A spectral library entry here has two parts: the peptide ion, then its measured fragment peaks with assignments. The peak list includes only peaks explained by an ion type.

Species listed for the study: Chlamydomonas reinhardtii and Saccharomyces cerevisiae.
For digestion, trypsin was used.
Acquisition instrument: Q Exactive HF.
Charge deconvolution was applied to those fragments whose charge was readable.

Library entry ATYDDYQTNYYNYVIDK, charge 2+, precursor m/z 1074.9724
173.09 26 b2
237.12 16 int TY-CO
244.13 8 y2-H2O
251.10 12 int YD-CO
262.14 97 y2
265.12 11 int TY
278.11 16 int NY
279.10 30 int YD
292.13 14 int YQ
318.15 27 b3-H2O
375.22 73 y3
377.18 10 int NYV
380.15 16 int TYD
394.12 78 int YDD
433.17 9 b4-H2O
441.18 28 int NYY
451.18 18 b4
474.29 52 y4
495.17 14 int TYDD
540.25 9 int YNYV
548.20 32 b5-H2O
566.21 27 b5
637.36 36 y5
711.25 16 b6-H2O
729.28 9 b6
751.40 60 y6
914.47 60 y7
1077.53 48 y8
1191.57 64 y9
1292.62 100 y10
1403.66 19 y11-NH3
1420.67 29 y11
1566.68 6 y12-NH3
1583.73 16 y12
1698.76 13 y13
1813.79 7 y14
1814.81 9 y14 isotope
Probability correct: 0.99

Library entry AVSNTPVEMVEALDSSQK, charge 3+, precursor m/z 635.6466
143.12 57 a2
147.11 43 y1
171.11 33 b2
258.15 18 b3
326.17 41 int PVE
362.20 16 y3
449.24 43 y4
473.24 25 b5
564.26 62 y5
677.35 50 y6
748.38 59 y7
780.39 19 b8-H2O
781.38 15 b8-NH3
798.40 21 b8
859.42 17 y8-H2O
877.43 100 y8
976.49 26 y9
Probability correct: 0.99